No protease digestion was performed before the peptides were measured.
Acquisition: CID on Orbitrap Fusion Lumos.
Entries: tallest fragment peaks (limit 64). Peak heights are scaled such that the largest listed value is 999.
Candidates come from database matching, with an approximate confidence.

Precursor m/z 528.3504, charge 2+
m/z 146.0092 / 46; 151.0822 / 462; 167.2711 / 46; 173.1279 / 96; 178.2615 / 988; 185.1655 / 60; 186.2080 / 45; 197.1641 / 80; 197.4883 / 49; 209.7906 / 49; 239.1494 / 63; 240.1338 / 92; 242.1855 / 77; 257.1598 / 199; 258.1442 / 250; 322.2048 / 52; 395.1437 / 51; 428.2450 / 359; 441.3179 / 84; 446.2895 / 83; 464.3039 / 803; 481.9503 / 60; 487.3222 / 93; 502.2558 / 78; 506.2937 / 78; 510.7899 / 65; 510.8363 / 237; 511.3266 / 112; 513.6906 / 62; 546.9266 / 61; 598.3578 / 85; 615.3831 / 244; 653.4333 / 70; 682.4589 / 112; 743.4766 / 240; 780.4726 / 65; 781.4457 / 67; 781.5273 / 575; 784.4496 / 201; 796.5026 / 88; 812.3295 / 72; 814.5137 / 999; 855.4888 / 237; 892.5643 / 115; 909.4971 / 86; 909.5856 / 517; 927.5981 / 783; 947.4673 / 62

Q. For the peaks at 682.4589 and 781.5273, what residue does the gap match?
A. The peaks are 99.0684 apart, matching valine (V) with residue mass 99.0684.

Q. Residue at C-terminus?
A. K = lysine.

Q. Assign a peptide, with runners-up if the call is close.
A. KIAKQIVQK (confident)

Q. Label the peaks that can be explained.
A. 242.19 b(2) | 257.16 y(2)-H2O | 258.14 y(2)-NH3 | 441.32 b(4) | 446.29 b(8)-H2O 2+ | 464.30 y(8) 2+ | 487.32 y(4) | 598.36 y(5)-NH3 | 615.38 y(5) | 682.46 b(6) | 743.48 y(6) | 781.53 b(7) | 814.51 y(7) | 892.56 b(8)-NH3 | 909.59 b(8) | 927.60 y(8)

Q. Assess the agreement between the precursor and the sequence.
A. The calculated m/z comes out at 528.3504, for an error of 0.0 ppm.

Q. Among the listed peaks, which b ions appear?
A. b2, b4, b6, b7 and b8.

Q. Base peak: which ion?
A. Assignment for m/z 814.5137: y(7), i.e. the last 7 residues (AKQIVQK), charge 1+.